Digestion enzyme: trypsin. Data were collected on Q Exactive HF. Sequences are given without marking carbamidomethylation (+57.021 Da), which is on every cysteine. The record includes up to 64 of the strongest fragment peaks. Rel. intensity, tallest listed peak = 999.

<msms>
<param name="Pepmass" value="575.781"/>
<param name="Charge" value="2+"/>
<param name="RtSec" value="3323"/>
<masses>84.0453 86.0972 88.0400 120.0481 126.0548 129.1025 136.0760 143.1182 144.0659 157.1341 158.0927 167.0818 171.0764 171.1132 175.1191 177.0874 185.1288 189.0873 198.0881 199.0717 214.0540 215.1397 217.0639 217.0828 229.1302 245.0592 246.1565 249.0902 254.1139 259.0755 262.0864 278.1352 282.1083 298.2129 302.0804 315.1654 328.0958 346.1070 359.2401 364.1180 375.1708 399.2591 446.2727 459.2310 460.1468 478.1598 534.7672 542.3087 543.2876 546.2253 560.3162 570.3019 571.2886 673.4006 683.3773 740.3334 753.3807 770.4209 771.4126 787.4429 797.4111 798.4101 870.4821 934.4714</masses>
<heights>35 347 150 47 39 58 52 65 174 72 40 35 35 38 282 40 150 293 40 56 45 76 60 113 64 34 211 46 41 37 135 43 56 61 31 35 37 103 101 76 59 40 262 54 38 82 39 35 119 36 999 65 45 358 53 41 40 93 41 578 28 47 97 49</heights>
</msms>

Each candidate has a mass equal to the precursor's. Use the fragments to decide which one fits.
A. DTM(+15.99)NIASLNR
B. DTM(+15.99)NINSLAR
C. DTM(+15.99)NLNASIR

B, which is DTM(+15.99)NINSLAR.

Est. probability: 0.99
Identified fragments: 86.0972 is imm L/I, 88.0400 is a1, 157.1341 is internal-LA-CO, 158.0927 is y1-NH3, 175.1191 is y1, 185.1288 is internal-LA, 189.0873 is a2, 199.0717 is b2-H2O, 217.0828 is b2, 229.1302 is y2-NH3, 246.1565 is y2, 249.0902 is internal-TM(+15.99), 262.0864 is internal-M(+15.99)N, 315.1654 is internal-INS, 346.1070 is b3-H2O, 359.2401 is y3, 364.1180 is b3, 375.1708 is internal-M(+15.99)NI, 446.2727 is y4, 459.2310 is y8-NH3++, 460.1468 is b4-H2O, 478.1598 is b4, 542.3087 is y5-H2O, 543.2876 is y5-NH3, 560.3162 is y5, 673.4006 is y6, 770.4209 is y7-NH3, 787.4429 is y7, 870.4821 is y8-CH4SO, 934.4714 is y8